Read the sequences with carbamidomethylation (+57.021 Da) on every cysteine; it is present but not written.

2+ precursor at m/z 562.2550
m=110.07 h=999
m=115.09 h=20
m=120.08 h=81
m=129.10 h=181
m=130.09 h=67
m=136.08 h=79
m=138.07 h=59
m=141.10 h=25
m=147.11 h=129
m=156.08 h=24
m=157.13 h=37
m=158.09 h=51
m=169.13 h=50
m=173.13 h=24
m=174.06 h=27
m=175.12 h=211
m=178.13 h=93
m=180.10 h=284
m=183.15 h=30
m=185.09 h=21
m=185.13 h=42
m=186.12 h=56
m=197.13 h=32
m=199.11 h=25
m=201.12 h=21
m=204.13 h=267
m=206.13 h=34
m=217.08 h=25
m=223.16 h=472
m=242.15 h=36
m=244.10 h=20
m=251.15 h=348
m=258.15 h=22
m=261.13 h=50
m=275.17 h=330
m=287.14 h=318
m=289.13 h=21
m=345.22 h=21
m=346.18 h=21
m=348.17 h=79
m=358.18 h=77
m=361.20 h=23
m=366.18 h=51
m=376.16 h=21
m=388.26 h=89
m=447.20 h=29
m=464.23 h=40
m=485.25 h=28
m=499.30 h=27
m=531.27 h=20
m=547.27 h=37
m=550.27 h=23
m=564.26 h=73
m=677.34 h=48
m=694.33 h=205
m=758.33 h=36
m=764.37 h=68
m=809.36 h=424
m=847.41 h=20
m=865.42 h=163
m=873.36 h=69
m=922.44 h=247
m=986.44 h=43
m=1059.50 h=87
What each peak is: y1 +R at 175.12, y4 +ASM at 464.23, y6 +FM[+15.9949] at 758.33, y7 +D at 873.36, y8 +L at 986.44, b2 +HL at 251.15, b3 +D at 366.18, y1-NH3 at 158.09, y2-NH3 at 289.13, y3-NH3 at 376.16, y4-NH3 at 447.20, y5-CH4SO at 547.27, y6-CH4SO at 694.33, y7-CH4SO at 809.36, y8-CH4SO at 922.44, b3-H2O at 348.17, a2 at 223.16, imm H at 110.07, imm F at 120.08
Top hit: HLDFM[+15.9949]ASMR, probability 0.99
Formula: C47H74N14O14S2
Calculated monoisotopic mass: 1122.4950 Da
Mass error: +0.4 ppm
Intensity explained: 52%
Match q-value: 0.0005
Measured neutral mass: 1122.495 Da

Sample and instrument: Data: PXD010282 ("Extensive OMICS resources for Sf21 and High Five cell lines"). Organisms in this study: Spodoptera frugiperda and Trichoplusia ni. The sample: strain: Sf21; material: cells; extract: tryptic peptides, high pH reversed-phase prefractionated; method: MaxQuant Andromeda peak list, HCD FTMS. Protein cleavage by trypsin. The software merged each recognised isotope cluster into one peak at charge 1.